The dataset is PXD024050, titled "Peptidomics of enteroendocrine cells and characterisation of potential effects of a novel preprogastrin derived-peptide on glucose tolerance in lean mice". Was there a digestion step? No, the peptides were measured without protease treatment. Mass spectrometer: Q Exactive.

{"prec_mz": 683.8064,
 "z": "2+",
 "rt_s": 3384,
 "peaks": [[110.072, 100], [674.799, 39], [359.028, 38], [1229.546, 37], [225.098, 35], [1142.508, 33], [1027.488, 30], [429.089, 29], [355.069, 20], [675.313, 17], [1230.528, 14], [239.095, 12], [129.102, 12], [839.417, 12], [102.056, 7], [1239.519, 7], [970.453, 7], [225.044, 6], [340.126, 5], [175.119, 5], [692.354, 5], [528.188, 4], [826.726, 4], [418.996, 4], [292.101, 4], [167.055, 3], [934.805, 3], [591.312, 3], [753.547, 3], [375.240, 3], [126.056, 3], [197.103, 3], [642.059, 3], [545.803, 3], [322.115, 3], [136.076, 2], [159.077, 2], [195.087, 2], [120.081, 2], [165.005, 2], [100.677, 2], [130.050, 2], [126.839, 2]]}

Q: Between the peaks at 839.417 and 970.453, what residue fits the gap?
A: The match is methionine (M): gap 131.036, residue mass 131.040.

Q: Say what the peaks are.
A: 102.056 = E immonium; 110.072 = H immonium; 120.081 = F immonium; 175.119 = y1; 197.103 = a2; 225.098 = b2; 322.115 = b3-H2O; 340.126 = b3; 375.240 = y3; 528.188 = b5; 591.312 = y5; 674.799 = p-H2O^2; 692.354 = y6; 839.417 = y7; 970.453 = y8; 1027.488 = y9; 1142.508 = y10; 1229.546 = y11

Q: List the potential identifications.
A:
1) HSDGMFTSELSR (secure)